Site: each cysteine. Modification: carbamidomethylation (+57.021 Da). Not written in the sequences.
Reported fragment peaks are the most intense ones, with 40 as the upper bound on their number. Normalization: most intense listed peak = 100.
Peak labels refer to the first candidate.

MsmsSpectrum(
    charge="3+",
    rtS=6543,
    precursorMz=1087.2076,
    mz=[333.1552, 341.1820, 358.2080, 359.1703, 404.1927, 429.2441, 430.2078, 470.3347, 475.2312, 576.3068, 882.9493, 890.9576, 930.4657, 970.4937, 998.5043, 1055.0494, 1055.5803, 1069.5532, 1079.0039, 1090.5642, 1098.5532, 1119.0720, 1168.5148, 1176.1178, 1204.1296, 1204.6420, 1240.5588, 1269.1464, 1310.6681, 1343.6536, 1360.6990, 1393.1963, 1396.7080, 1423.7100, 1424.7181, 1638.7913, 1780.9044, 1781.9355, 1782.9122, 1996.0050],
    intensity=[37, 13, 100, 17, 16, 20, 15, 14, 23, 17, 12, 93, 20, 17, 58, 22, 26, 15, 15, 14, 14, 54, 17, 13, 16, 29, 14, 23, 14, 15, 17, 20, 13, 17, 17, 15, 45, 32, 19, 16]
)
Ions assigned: y3 = 358.21, y4 = 429.24, y5 = 576.31, y9 = 930.47, y11 = 1098.55, y17 = 1780.90, y17^2 = 890.96, y20 = 1996.01, y20^2 = 998.50, y21^2 = 1055.05, y22^2 = 1090.56, y23^2 = 1119.07, y25^2 = 1204.13, b3 = 333.16, b4 = 404.19, b5 = 475.23, y3-NH3 = 341.18, int(PAFN) = 430.21
Best match: FGQAATM[Oxidation]EGIGAIGGTPPAFNRPAPGAEFAPNK at M+1 (confidence 90%)
Modifications: oxidation on M7
Chemical formula: C145H220N40O44S
Order not shown by the fragments: F1-Q3, T6-E8, G9-I10, G14-T16, P17-R22, P23-A24, P25-E28, P31-K33

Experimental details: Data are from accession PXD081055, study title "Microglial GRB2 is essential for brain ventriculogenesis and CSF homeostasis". Derived from Mus musculus. Experimental condition: material: whole brain; genotype: wild type (Grb2 fl/fl control). Cleaved with trypsin. For these measurements the instrument was Q Exactive Plus and fragmentation was done by HCD.